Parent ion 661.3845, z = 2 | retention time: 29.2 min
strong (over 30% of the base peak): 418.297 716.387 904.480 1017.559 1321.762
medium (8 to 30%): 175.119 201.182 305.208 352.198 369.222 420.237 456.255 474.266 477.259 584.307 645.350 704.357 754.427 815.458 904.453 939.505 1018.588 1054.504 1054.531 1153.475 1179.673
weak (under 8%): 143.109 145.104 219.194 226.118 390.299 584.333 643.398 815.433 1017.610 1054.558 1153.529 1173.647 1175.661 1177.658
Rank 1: (+304.21)-ISITEGIER
Conf.: 99%
Modifications: an iTRAQ 8-plex tag on the N-terminus; Molecular formula: C50[13C]7H100N15[15N]O19; Precursor mass error: -0.9 ppm; Matched intensity: 39%; Bonds covered: 4 of 8; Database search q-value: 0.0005; Protein match: SH3 domain-containing protein (DSP, A0ABI7XPD1); Protein positions: 2640-2648; Species: Felis catus; Precursor neutral mass: 1320.754 Da; Order not shown by the fragments: S2-I3, T4-E5, G6-E8
Labelled peaks: {"y1": 175.119, "a1": 390.299, "b1": 418.297, "y4-H2O": 456.255, "y4": 474.266, "y6": 704.357, "y8": 904.480, "prec": 1321.762}

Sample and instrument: Source organism: Felis catus. Recorded for this sample: time: 7 days post-infection. Proteolytic enzyme: trypsin. Data acquired on TripleTOF 5600.